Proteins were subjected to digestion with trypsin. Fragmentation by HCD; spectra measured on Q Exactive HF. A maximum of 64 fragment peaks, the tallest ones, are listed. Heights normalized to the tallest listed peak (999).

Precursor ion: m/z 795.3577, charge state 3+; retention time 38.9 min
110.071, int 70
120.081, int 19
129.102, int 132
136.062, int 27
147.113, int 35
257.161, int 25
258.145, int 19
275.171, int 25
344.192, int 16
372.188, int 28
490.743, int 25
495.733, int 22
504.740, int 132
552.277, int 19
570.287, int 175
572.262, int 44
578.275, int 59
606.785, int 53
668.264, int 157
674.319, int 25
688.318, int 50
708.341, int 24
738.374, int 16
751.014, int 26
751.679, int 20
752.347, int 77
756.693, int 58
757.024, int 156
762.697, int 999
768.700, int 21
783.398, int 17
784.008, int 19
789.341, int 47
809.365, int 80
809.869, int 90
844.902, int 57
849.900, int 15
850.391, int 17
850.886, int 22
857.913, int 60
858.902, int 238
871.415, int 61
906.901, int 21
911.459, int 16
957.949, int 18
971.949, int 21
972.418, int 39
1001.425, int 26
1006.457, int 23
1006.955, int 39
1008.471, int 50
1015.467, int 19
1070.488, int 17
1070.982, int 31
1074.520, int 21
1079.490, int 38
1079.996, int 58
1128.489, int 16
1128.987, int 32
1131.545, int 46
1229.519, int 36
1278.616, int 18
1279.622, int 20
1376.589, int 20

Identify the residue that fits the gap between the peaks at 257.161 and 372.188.
gap=115.027; residue=aspartate (D); residue mass=115.027

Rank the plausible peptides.
KGADAEPTTHFGYQNVPES(ph)QK, 99%

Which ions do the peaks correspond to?
762.70  p-98^3
858.90  b16^2
570.29  y5-98
668.26  y5
504.74  b10^2
129.10  y1-18
809.87  b15^2 isotope
809.37  b15^2
752.35  b14^2
110.07  Imm-H
871.42  b9
857.91  y15-98^2
578.28  b11^2
1080.00  y20-98^2 isotope
606.79  b12^2
688.32  b13^2
1008.47  b10
1131.55  y10-98
572.26  b6
1006.96  b19-98^2 isotope
1079.49  y20-98^2
1229.52  y10
147.11  y1
1128.99  y20^2 isotope
1070.98  b20-98^2 isotope
372.19  b4
275.17  y2
257.16  b3
708.34  y12-98^2
1006.46  b19-98^2
495.73  b10-18^2
850.89  b16-17^2 isotope
906.90  y15^2
971.95  b18^2
1074.52  y9-98
1376.59  y11
1279.62  y11-98 isotope
1015.47  y18-98^2
120.08  b3-18^2
258.15  y2-17
1278.62  y11-98
957.95  y17-98^2
1070.49  b20-98^2
783.40  y7-98
850.39  b16-17^2
911.46  y8-98
1128.49  y20^2
344.19  y3-98
849.90  b16-18^2

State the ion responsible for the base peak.
The peak at m/z 762.697 belongs to p-98^3, i.e. the whole peptide after loss of phosphoric acid.

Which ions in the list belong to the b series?
b3, b4, b6, b9, b10, b11, b12, b13, b14, b15, b16 and b18.

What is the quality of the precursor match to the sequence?
Calculated m/z: 795.3567; error: +1.3 ppm.